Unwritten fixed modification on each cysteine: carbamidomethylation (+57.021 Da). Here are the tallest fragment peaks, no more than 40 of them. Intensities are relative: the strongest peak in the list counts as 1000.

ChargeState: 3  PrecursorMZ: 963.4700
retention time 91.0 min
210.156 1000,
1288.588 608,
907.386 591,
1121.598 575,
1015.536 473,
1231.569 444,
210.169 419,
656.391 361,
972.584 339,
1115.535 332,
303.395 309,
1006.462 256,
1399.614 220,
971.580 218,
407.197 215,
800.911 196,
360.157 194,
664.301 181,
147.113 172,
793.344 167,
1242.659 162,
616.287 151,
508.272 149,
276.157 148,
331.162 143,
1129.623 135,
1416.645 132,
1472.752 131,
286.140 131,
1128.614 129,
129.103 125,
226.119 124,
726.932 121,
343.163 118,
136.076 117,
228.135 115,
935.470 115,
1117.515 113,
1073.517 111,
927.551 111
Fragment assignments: {"147.113": "y1", "276.157": "y2", "407.197": "y3", "664.301": "y5", "793.344": "y6", "907.386": "y7", "1006.462": "y8", "1231.569": "y10", "616.287": "y10++", "1288.588": "y11", "1416.645": "y12", "656.391": "b6", "1015.536": "b9", "508.272": "b9++", "1128.614": "b10", "1242.659": "b11", "1472.752": "b13", "800.911": "b14++", "129.103": "y1-H2O", "1399.614": "y12-NH3", "226.119": "internal-PQ", "228.135": "internal-LN", "343.163": "internal-DLN", "360.157": "internal-PFD", "1129.623": "b10 M+1"}
Possible identities:
1. KRTVGNPFDLNTEQGPQVNEEQMEK - confident, 99%
Modified residues: none
Calculated mass: 2887.3770 Da
Precursor mass error: +3.9 ppm
Matched intensity: 58%
Cleavages seen: 14 of 24
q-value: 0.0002
Neutral mass: 2887.388 Da
Stretches of unproven order: K1-N6, P7-D9, T12-E13, P16-Q17, E21-Q22

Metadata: Sampled organism(s): Drosophila melanogaster. Enzymatic digestion was performed using trypsin. MS/MS fragmentation: HCD.